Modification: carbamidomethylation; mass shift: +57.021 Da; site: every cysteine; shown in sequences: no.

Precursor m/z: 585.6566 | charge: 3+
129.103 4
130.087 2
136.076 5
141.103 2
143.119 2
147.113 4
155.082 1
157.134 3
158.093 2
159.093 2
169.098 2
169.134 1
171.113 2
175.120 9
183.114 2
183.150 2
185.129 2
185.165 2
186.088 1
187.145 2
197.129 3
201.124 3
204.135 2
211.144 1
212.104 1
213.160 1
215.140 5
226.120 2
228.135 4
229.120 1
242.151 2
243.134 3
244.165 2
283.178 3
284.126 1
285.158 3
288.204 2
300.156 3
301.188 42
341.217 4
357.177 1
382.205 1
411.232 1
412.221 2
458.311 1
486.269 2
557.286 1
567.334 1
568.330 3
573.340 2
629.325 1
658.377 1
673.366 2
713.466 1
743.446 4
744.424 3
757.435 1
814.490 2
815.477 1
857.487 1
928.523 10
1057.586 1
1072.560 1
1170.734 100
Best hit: GAIVTFTHALAGQLAER
Conf.: 0.90
Not ruled out: n/a
Modified residues: none
Monoisotopic mass: 1753.9475 Da
Backbone bonds with an ion: 6 of 16
Organism: Streptomyces rimosus
Neutral mass: 1753.948 Da
Stretches of unproven order: G1-I3, T5-H8, L10-A11, G12-E16
Matched peaks:
ion	m/z
y1	175.12
y6	673.37
y8	857.49
y9	928.52
b3	242.15
b4	341.22
y1-NH3	158.09

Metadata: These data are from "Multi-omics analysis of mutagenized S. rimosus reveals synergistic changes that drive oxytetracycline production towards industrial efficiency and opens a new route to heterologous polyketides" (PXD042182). The analysed material came from Streptomyces rimosus subsp. rimosus. Sample details: material: cells. Protease: trypsin. Instrument | Q Exactive HF. Processing: isotope clusters collapsed and converted to charge 1; other peaks left as measured.